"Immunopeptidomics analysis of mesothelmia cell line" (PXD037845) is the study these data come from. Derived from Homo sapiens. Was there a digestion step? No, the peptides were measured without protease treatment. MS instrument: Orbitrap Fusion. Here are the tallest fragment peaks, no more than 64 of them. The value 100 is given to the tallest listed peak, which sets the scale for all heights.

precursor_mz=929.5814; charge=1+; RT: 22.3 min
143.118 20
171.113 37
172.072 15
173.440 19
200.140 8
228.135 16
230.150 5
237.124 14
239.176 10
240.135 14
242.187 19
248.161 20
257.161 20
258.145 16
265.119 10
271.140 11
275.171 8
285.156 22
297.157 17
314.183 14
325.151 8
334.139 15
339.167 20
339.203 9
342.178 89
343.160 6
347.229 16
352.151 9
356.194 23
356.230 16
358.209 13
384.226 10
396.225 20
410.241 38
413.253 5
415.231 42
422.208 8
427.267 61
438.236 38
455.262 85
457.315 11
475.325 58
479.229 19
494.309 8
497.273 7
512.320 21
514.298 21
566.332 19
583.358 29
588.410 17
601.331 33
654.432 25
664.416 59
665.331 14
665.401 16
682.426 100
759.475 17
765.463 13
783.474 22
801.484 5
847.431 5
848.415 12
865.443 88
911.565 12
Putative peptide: AVGNIKVTK (99%)
Modified residues: none | Chemical formula: C41H76N12O12 | Error: +3.8 ppm | Source protein: ATP-dependent RNA helicase DDX18 (DDX18, Q9NVP1) | Observed mass: 928.574 Da
Interpreted peaks: 682.43 b7; 342.18 b4; 455.26 b5; 427.27 a5; 664.42 b7-H2O; 475.33 y4; 438.24 b5-NH3; 171.11 b2; 583.36 b6; 654.43 a7; 783.47 b8; 285.16 internal GNI; 248.16 y2; 143.12 a2; 242.19 internal IK; 566.33 b6-NH3; 588.41 y5; 759.48 y7; 356.23 internal NIK; 228.14 b3; 665.40 b7-NH3; 347.23 y3; 172.07 internal GN; 314.18 a4; 765.46 b8-H2O; 911.57 prec-H2O; 271.14 internal VGN; 457.32 y4-H2O; 384.23 internal VGNI; 325.15 b4-NH3; 200.14 a3; 413.25 internal GNIK; 230.15 y2-H2O